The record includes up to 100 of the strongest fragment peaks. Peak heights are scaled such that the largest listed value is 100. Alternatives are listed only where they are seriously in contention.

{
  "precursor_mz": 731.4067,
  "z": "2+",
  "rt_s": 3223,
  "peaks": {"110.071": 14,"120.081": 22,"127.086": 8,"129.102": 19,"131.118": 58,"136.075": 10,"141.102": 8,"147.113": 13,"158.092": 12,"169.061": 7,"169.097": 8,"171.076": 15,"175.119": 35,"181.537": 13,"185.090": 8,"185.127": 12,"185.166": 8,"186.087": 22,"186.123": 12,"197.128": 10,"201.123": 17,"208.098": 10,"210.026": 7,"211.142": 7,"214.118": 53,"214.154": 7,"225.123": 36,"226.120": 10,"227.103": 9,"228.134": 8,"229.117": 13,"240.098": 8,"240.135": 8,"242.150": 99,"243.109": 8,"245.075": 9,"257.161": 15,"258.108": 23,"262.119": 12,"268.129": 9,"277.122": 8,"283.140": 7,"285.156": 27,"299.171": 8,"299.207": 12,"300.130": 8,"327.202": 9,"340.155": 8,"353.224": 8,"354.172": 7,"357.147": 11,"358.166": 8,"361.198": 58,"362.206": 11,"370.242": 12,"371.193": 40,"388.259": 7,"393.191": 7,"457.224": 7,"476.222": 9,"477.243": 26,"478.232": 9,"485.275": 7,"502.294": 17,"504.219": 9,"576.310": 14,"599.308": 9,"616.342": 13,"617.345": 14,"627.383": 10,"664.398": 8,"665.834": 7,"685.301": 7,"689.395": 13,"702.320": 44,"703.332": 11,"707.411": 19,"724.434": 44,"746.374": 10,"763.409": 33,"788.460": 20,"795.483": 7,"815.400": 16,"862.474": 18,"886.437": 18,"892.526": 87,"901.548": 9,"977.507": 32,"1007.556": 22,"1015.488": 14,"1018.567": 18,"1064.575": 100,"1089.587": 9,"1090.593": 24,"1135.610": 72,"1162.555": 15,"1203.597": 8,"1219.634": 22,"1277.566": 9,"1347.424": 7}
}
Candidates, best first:
1) GGVIAGS(fo)PAPPELIR (90%)
Modified residues: formylation on S7
Calculated mass: 1460.7987 Da
Precursor error: +0.1 ppm
Bond coverage: 8 of 14
Protein match: Medium-chain acyl-CoA ligase ACSF2, mitochondrial (Acsf2, Q8VCW8)
Location: 379-393
Species: Mus musculus
Assigned peaks: 175.12 = y1 +R; 627.38 = y5; 724.43 = y6 +P; 892.53 = y8 +PA; 1007.56 = y9 +S(fo); 1064.58 = y10 +G; 1135.61 = y11 +A; 214.12 = b3 +GGV; 327.20 = b4 +I; 158.09 = y1-NH3; 707.41 = y6-NH3; 616.34 = y12-NH3++; 186.12 = a3; 299.21 = a4; 242.15 = int(IAG)

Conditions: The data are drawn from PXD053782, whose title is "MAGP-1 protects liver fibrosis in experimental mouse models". The sample was taken from Mus musculus. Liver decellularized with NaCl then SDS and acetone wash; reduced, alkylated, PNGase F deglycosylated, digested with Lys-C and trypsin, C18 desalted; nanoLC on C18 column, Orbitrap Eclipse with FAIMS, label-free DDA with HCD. Conditions of this sample: material: liver extracellular matrix scaffold; genotype: wild type (Mfap2+/+ littermate); treatment: carbon tetrachloride (CCl4) injection; time: 8 weeks of CCl4; extract: decellularized insoluble matrix, in-solution digest. Enzymatic digestion was performed using trypsin. Fragmentation by HCD.